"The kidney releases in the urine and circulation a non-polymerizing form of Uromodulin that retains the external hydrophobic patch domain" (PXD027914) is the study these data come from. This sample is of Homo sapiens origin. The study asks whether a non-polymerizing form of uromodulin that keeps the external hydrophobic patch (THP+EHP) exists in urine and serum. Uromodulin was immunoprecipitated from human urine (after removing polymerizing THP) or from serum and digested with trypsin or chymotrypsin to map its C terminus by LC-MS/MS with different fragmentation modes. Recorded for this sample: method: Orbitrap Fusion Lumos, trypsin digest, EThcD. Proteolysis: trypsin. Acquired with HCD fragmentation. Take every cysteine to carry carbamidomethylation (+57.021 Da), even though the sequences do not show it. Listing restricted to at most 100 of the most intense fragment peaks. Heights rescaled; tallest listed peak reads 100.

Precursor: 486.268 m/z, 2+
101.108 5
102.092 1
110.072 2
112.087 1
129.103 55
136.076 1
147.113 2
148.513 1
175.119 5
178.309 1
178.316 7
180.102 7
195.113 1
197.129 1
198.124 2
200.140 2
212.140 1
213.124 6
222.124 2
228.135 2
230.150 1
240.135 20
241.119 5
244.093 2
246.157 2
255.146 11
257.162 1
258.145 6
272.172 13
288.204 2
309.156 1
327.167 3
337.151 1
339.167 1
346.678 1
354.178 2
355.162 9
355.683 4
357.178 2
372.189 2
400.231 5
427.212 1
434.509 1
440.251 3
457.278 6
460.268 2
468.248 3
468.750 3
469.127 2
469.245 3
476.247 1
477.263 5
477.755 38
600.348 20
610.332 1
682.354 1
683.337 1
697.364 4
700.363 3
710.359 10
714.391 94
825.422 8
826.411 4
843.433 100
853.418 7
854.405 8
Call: KENISQPR, firm
Mods: none
Elemental formula: C40H70N14O14
Matched intensity: 71%
Bonds covered: 6 of 7
Observed mass: 970.521 Da
Order taken from the database: I4-S5
Fragment annotation:
m/z 843.433: y7+
m/z 714.391: y6+
m/z 477.755: precursor-NH3++
m/z 240.135: b2-H2O+
m/z 600.348: y5+
m/z 272.172: y2+
m/z 255.146: y2-NH3+
m/z 355.162: b3-NH3+
m/z 825.422: y7-H2O+
m/z 258.145: b2+
m/z 241.119: b2-NH3+
m/z 101.108: a1+
m/z 400.231: y3+
m/z 175.119: y1+
m/z 477.263: precursor-H2O++
m/z 697.364: y6-NH3+
m/z 826.411: y7-NH3+
m/z 700.363: b6+
m/z 468.248: b4-NH3+
m/z 372.189: b3+
m/z 228.135: internal NI
m/z 244.093: internal EN
m/z 354.178: b3-H2O+
m/z 200.140: internal NI-CO
m/z 357.178: internal ENI
m/z 230.150: a2+
m/z 339.167: internal ENI-H2O
m/z 683.337: b6-NH3+
m/z 112.087: Imm-R-NH3
m/z 682.354: b6-H2O+